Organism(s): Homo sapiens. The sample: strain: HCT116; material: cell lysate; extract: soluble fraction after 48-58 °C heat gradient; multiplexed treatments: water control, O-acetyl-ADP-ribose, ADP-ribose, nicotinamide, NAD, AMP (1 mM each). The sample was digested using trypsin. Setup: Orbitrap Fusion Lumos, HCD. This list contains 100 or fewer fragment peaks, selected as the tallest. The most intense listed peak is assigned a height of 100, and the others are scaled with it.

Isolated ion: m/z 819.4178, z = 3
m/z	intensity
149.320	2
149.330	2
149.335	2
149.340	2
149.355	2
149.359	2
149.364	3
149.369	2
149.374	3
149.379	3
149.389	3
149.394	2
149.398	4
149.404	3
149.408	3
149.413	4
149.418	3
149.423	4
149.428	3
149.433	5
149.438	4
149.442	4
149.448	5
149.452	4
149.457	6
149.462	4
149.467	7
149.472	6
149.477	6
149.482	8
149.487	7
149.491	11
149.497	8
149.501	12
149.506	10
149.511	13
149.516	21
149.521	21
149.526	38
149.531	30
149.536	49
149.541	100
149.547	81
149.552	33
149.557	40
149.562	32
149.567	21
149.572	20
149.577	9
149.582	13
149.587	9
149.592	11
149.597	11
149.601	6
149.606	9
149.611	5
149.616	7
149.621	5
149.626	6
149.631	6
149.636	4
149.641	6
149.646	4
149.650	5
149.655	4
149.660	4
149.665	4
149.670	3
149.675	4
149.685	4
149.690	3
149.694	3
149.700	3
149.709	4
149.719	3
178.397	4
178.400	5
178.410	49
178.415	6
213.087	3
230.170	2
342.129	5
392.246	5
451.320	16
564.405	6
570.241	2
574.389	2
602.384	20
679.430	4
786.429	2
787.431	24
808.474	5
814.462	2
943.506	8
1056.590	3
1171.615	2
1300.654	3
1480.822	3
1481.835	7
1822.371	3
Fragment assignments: y1 +K[TMTpro] 451.320; y2 +I 564.405; y3 +D 679.430; y4 +E 808.474; b1 +[TMTpro]-S 392.246; b3 +PL 602.384; b5 +PD 814.462; b6 +E 943.506; b7 +I 1056.590; b8 +D 1171.615; b9 +E 1300.654; a3 574.389
Peptide matches:
1. [TMTpro]-SPLPDEIDENSM[Oxidation]EDIK[TMTpro]: high, 90%
PTMs: a TMTpro tag on the N-terminus, oxidation on M12 and a TMTpro tag on K16; Elemental formula: C92[13C]14H172N20[15N]4O39S; Precursor error: +1.2 ppm; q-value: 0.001; Source protein: Chloride intracellular channel protein 4 (CLIC4, Q9Y696); Organism: Homo sapiens; Measured neutral mass: 2455.232 Da; Termini: one end was not made by the enzyme; Order taken from the database: P2-L3, P4-D5, N10-M12